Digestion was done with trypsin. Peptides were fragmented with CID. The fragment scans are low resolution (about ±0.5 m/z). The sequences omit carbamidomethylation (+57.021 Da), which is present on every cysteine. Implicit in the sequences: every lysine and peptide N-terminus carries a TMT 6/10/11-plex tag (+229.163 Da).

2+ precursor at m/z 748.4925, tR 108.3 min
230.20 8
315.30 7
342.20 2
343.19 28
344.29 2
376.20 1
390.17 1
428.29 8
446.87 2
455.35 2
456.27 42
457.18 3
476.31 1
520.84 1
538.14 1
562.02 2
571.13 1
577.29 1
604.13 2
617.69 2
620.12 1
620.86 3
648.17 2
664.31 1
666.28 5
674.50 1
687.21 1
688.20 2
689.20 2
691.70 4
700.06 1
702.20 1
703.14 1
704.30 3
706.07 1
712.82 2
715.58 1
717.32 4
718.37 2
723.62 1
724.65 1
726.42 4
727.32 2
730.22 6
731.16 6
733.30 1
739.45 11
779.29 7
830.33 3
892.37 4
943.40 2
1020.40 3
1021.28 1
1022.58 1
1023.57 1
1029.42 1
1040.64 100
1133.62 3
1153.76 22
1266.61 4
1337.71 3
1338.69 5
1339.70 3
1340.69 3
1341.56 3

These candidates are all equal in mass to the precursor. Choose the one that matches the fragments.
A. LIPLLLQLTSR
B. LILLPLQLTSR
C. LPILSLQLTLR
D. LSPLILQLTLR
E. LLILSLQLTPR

Candidate A: LIPLLLQLTSR. Ion matches (b and y): 16 for A, 13 for B, 7 for C, 5 for D and 7 for E.

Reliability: almost certain, 99%
Ions assigned: 315.30 a1, 343.19 b1, 428.29 a2, 456.27 b2, 457.18 b2 isotope, 604.13 y5, 666.28 b4, 717.32 y6, 718.37 y6 isotope, 739.45 prec-H2O++, 779.29 b5, 830.33 y7, 892.37 b6, 1040.64 y9, 1133.62 b8, 1153.76 y10